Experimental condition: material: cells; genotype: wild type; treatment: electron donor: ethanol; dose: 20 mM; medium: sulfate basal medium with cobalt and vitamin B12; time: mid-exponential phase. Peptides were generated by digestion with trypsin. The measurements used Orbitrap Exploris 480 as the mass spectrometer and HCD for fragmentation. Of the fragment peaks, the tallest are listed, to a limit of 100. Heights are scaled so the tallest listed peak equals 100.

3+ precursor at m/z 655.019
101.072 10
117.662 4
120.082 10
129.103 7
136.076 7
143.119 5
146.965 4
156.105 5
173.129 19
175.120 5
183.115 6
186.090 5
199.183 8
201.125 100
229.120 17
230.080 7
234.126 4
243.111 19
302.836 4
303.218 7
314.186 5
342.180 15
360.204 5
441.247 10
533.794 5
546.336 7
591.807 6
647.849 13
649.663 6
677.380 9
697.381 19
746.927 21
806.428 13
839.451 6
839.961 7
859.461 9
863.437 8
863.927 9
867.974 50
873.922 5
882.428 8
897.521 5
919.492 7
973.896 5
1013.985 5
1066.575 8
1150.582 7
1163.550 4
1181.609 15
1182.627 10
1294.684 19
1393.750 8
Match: DIGGQVVIDFIEMKDRK
Conf.: near certain
Other possibilities: none in contention
Modified residues: none
Calculated monoisotopic mass: 1962.0244 Da
Intensity explained: 68%
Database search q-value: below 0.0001
Stretches of unproven order: D1-I2, G4-Q5, K14-D15, R16-K17
Peak assignments: a2 201.125, y15++ 867.974, y12++ 746.927, internal-GGQ 243.111, y10 1294.684, y11++ 697.381, b2 229.120, internal-GGQV 342.180, y9 1181.609, y6 806.428, y10++ 647.849, immonium Q 101.072, immonium F 120.082, y5 677.380, y15-NH3++ 859.461, y11 1393.750, y8 1066.575, y1-H2O 129.103, y7 919.492, y4 546.336, y2 303.218, y14++ 839.451, internal-GQ 186.090, y8++ 533.794